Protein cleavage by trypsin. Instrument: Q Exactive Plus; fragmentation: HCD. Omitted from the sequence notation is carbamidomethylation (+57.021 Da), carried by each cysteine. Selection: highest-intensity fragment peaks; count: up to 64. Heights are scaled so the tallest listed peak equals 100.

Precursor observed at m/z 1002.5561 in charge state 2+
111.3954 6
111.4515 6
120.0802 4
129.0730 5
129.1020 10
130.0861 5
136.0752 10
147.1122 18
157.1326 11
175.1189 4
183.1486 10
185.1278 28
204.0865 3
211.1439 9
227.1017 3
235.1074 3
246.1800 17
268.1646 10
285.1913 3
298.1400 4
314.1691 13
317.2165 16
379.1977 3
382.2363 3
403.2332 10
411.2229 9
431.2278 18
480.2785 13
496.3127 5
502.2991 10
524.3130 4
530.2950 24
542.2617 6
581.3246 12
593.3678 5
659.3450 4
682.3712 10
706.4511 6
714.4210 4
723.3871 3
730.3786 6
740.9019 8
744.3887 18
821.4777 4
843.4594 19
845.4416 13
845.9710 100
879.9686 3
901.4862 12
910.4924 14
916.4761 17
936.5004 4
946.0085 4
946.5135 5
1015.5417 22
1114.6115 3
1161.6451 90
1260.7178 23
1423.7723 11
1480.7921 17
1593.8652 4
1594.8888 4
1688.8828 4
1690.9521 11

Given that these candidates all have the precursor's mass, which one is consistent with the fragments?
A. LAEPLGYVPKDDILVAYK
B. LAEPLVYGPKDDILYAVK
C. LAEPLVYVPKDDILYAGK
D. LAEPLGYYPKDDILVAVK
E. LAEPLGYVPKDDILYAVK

The answer is LAEPLGYVPKDDILYAVK, option E. b and y ion matches: 23 for A, 23 for B, 12 for C, 19 for D and 26 for E.

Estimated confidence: confident
Matched peaks: y1-H2O at 129.1020; y1-NH3 at 130.0861; imm(Y) at 136.0752; y1 at 147.1122; a2 at 157.1326; PL-CO internal at 183.1486; b2 at 185.1278; PL internal at 211.1439; EP internal at 227.1017; YA internal at 235.1074; y2 at 246.1800; PLG internal at 268.1646; AEP internal at 298.1400; b3 at 314.1691; y3 at 317.2165; b4 at 411.2229; PLGY internal at 431.2278; y4 at 480.2785; a5 at 496.3127; b5 at 524.3130; PLGYV internal at 530.2950; b6 at 581.3246; y5 at 593.3678; PKDDIL internal at 682.3712; y6 at 706.4511; y13²⁺ at 740.9019; b7 at 744.3887; y7 at 821.4777; b8 at 843.4594; y15²⁺ at 845.9710; b16²⁺ at 879.9686; y16-H2O²⁺ at 901.4862; y16²⁺ at 910.4924; y8 at 936.5004; y17²⁺ at 946.0085; y17²⁺ isotope at 946.5135; y10 at 1161.6451; y11 at 1260.7178; y12 at 1423.7723; y13 at 1480.7921; y14 at 1593.8652; y15 at 1690.9521